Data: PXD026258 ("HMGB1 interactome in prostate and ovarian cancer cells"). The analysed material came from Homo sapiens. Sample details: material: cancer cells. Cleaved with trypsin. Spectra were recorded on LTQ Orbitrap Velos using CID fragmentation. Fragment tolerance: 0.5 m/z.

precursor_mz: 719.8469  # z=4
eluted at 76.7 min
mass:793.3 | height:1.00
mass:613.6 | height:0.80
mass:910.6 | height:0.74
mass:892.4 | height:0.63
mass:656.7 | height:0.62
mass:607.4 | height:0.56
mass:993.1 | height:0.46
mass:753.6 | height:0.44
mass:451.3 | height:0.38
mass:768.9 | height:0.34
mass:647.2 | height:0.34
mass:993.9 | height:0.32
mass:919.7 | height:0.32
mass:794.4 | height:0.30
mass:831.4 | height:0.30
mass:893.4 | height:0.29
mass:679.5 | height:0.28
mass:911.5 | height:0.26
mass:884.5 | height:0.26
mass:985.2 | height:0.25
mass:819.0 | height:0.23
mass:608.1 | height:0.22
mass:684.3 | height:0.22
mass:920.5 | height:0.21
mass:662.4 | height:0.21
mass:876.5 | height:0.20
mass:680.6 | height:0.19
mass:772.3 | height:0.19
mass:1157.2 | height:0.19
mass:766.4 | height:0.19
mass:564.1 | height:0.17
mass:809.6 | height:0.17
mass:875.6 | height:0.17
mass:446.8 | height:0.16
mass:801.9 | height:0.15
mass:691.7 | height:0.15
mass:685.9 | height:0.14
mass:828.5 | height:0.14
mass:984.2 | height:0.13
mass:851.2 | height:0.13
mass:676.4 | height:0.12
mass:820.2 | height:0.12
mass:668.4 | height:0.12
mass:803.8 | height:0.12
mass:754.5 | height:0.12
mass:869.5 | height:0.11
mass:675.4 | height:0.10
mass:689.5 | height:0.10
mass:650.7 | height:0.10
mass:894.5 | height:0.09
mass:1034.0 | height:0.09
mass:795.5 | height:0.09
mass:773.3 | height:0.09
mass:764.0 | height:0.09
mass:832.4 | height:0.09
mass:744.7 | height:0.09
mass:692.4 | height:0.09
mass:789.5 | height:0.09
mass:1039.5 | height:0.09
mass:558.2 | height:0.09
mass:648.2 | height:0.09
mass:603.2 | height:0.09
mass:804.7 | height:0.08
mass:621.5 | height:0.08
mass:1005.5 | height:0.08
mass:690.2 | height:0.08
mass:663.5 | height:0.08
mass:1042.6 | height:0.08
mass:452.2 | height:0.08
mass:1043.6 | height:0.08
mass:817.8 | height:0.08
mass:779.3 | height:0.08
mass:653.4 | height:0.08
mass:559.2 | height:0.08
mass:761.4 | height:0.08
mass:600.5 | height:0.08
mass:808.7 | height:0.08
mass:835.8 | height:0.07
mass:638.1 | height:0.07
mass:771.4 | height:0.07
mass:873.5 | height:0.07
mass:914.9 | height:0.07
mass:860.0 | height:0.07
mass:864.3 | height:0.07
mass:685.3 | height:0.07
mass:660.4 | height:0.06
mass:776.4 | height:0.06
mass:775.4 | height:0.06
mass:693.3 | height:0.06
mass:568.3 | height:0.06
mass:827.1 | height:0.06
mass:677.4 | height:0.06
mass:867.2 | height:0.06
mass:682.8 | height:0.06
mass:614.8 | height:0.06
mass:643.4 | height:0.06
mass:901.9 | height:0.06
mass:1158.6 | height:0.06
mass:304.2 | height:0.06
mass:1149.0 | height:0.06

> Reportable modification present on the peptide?
Yes. Modification entry: cyclisation to pyroglutamate on the N-terminus.

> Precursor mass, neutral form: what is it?
2875.358 Da, found by subtracting 1.00728 from the m/z and multiplying the difference by 4.

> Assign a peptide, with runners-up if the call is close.
[Gln->pyro-Glu]-QVHPDTGISSKAMGIMNSFVNDIFER [almost certain, 99%]

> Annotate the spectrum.
793.3 is y(6), 613.6 is b(18)+++, 910.6 is b(18)-H2O++, 892.4 is y(7), 993.1 is b(19)++, 753.6 is b(15)++, 451.3 is y(3), 919.7 is b(18)++, 794.4 is y(6) iso1, 831.4 is b(8), 893.4 is y(7) iso1, 679.5 is y(5), 819.0 is b(16)++, 1157.2 is b(22)++, 446.8 is y(7)++, 668.4 is b(13)++, 832.4 is b(8) iso1, 1039.5 is y(8), 1005.5 is b(10), 1042.6 is b(20)++, 452.2 is y(3) iso1, 771.4 is y(13)++, 776.4 is y(6)-NH3, 775.4 is y(6)-H2O, 304.2 is y(2)

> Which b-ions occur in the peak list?
b8, b10, b13, b15, b16, b18, b19, b20 and b22.